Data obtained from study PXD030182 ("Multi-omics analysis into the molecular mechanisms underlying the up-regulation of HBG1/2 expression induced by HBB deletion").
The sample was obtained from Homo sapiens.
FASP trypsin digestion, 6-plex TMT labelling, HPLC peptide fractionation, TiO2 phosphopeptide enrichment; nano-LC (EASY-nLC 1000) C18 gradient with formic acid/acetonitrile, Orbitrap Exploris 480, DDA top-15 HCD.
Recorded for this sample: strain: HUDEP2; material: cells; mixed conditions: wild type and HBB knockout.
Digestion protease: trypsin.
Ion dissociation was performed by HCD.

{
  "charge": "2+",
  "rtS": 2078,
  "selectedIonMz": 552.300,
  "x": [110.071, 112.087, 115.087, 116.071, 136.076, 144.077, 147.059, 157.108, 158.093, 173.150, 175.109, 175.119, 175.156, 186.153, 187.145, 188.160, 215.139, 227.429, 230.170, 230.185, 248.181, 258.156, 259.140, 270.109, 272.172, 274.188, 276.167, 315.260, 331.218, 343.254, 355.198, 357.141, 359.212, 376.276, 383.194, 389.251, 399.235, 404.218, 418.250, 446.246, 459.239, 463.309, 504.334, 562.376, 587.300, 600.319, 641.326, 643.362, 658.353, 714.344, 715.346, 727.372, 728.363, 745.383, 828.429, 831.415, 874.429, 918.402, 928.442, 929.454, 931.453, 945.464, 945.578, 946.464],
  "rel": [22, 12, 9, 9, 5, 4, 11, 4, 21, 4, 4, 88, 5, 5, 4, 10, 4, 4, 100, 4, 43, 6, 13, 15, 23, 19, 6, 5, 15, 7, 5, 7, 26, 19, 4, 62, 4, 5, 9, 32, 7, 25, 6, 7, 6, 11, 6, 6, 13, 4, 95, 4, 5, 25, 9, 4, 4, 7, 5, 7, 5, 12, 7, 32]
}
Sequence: [TMT6plex]-ESPGDLTR - 99%
Modifications: a TMT 6/10/11-plex tag on the N-terminus; Chemical formula: C43[13C]4H79N12[15N]O17; Bonds covered: 6 of 7; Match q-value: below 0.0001; Protein: Zinc finger ZZ-type and EF-hand domain-containing protein 1 (ZZEF1, O43149); Protein's organism: Homo sapiens; Measured neutral mass: 1102.585 Da; Order not shown by the fragments: P3-G4
Ion assignments: y1 = 175.119; y2 = 276.167; y3 = 389.251; y6 = 658.353; y7 = 745.383; b1 = 359.212; b2 = 446.246; b4 = 600.319; b5 = 715.346; b6 = 828.429; y1-H2O = 157.108; y1-NH3 = 158.093; y2-H2O = 258.156; y2-NH3 = 259.140; y6-NH3 = 641.326; y7-H2O = 727.372; y7-NH3 = 728.363; a1 = 331.218; a2 = 418.250; int LT-CO = 187.145; int LT = 215.139; int PGD = 270.109; int SPGD = 357.141; int PGDL = 383.194; imm. R-NH3 = 112.087; cleaved tag = 230.170